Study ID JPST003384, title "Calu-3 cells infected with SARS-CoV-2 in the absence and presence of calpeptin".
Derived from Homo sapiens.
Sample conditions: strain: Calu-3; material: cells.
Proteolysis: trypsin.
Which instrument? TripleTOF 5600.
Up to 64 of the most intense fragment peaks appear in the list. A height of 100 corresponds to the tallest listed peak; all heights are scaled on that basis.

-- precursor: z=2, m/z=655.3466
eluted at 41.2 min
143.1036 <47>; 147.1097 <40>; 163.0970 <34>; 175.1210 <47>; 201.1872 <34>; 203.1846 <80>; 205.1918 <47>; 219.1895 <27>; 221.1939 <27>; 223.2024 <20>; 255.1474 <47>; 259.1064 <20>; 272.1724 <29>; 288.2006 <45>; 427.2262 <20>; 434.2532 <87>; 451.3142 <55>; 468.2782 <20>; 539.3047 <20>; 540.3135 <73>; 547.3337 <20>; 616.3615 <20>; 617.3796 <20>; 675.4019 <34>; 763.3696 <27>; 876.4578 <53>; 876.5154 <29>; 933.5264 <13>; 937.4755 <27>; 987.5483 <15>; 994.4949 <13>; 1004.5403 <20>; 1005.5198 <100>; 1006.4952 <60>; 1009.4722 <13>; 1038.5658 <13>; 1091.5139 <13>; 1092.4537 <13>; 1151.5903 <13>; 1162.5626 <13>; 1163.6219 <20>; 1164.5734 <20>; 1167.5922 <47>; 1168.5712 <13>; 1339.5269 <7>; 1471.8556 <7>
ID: (itraq8)-ELQC(mmts)LTPR
Match confidence: confident, 99%
Other candidates: none close
Elemental formula: C48[13C]7H96N15[15N]O16S2
Calculated mass: 1308.6837 Da
Precursor mass error: -3.8 ppm
Share of listed intensity explained: 25%
From protein: FACT complex subunit SSRP1 (SSRP1, Q08945)
Position in protein: 204-211
Precursor neutral mass: 1308.679 Da
Fragment assignments:
  175.1210 y1
  255.1474 y2-NH3
  272.1724 y2
  434.2532 b1
  547.3337 b2
  675.4019 b3
  763.3696 y6
  876.4578 y7
  937.4755 b5